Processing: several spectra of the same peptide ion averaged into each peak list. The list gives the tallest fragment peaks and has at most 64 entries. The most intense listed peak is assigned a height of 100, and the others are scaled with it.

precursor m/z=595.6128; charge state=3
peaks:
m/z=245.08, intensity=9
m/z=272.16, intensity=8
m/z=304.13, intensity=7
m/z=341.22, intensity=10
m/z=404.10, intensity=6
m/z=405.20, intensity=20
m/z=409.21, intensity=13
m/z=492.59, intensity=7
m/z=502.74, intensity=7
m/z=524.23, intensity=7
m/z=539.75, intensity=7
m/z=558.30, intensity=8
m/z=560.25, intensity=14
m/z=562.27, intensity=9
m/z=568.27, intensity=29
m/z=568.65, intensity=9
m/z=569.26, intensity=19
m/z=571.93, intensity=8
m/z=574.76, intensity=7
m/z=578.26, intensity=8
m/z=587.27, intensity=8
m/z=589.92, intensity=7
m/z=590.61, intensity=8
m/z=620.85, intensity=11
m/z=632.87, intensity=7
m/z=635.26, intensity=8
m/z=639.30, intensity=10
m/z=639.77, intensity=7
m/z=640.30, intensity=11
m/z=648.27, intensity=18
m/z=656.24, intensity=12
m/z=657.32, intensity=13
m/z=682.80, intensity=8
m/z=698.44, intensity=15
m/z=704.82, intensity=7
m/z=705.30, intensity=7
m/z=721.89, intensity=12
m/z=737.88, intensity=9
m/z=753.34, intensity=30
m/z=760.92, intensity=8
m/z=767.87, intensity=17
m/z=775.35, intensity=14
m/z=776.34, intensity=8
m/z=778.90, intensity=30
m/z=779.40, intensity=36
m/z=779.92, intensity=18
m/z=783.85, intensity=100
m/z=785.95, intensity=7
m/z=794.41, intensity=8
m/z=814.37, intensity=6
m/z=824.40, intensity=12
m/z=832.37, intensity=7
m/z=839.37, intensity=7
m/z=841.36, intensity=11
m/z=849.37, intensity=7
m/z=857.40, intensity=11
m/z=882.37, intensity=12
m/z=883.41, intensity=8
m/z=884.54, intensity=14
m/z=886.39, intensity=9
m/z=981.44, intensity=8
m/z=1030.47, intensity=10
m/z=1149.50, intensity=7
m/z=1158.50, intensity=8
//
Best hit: AFGTLHEFENAYGNSK (99%)
Modifications: none
Theoretical neutral mass: 1783.8166 Da
Explained intensity: 38%
Bonds covered: 11 of 15
Peak identities: 783.85 is y14^2, 753.34 is y7, 568.27 is y5, 405.20 is y4, 569.26 is y5 iso1, 648.27 is y11^2, 775.35 is y14-NH3^2, 409.21 is internal-GTLH, 882.37 is y8, 639.30 is y6, 571.93 is y15^3, 776.34 is b14^2, 1158.50 is y10, 704.82 is y12^2, 589.92 is precursor-NH3^3

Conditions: Sampled organism(s): Zea mays. Peptide fragmentation: CID.